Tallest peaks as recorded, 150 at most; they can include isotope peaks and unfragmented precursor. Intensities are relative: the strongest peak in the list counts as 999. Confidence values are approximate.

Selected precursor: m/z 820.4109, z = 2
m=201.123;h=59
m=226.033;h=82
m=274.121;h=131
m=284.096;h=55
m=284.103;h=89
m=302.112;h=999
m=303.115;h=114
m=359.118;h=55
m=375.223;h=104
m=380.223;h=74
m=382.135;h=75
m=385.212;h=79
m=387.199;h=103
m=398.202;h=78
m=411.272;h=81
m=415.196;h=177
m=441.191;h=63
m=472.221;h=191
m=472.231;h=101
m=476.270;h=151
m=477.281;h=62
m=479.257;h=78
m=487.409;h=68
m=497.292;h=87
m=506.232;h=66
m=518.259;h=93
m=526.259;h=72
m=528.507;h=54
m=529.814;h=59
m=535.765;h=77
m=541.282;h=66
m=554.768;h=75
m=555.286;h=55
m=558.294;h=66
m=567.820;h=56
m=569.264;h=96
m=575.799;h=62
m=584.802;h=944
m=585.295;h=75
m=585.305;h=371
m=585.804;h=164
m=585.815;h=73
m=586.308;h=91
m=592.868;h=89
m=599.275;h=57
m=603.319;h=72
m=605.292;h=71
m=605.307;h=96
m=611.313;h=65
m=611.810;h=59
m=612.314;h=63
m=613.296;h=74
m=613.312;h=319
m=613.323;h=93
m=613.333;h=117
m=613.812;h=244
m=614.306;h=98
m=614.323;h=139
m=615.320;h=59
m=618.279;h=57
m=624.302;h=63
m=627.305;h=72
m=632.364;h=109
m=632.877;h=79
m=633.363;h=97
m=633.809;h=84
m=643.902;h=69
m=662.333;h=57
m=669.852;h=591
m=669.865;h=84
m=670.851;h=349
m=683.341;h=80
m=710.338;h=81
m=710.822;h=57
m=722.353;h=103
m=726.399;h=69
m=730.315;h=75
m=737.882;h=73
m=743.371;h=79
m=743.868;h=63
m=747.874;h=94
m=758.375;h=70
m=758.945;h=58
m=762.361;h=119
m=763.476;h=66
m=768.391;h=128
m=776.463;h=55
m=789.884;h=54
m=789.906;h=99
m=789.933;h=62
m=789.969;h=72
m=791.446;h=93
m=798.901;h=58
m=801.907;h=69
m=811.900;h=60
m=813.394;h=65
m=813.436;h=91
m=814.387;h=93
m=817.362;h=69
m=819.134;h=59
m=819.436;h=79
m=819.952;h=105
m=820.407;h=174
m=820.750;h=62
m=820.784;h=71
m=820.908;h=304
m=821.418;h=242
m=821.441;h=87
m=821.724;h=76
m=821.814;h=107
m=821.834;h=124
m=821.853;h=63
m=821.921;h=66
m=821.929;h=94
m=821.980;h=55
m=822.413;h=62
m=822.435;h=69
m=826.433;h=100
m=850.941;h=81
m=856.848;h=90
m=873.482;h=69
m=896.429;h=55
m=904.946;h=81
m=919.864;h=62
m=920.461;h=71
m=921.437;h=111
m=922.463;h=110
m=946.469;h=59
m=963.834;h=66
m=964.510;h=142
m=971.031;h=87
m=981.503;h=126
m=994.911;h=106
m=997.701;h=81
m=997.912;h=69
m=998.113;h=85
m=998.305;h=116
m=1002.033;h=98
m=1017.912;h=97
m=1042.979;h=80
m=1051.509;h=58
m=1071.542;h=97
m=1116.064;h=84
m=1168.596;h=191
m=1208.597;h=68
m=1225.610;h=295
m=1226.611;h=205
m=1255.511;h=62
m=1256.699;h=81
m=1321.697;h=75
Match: DWIGPPNNNGVTKEV
ID confidence: 0.99
Precursor mass error: +4.3 ppm; Intensity explained: 40%; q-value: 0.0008; Measured neutral mass: 1638.807 Da
Assigned peaks:
- b2, 302.112
- y11++, 584.802
- y13++, 669.852
- y11++ 13C, 585.305
- y12++, 613.312
- parent++ 13C, 820.908
- y12, 1225.610
- y12++ 13C, 613.812
- y12 13C, 1226.611
- b4, 472.221
- y11, 1168.596
- b3, 415.196
- parent++, 820.407
- y11++ 13C2, 585.804
- y4, 476.270
- a2, 274.121
- b7-H2O, 762.361
- b2 13C, 303.115
- y6, 632.364
- y3, 375.223
- a3, 387.199
- y10, 1071.542
- b5, 569.264
- y11++ 13C3, 586.308
- b2-H2O, 284.103
- y12-NH3, 1208.597
- y11-H2O++, 575.799
- parent-NH3++, 811.900
- int. VT, 201.123

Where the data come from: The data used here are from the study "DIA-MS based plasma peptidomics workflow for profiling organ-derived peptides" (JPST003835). Organism of origin: Mus musculus. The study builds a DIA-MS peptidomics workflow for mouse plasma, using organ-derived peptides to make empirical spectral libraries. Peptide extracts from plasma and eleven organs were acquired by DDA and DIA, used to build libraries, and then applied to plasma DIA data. The sample: material: pancreas; extract: endogenous peptide extract. Keep in mind that nobody digested this sample with a protease before measuring it. Run on timsTOF HT.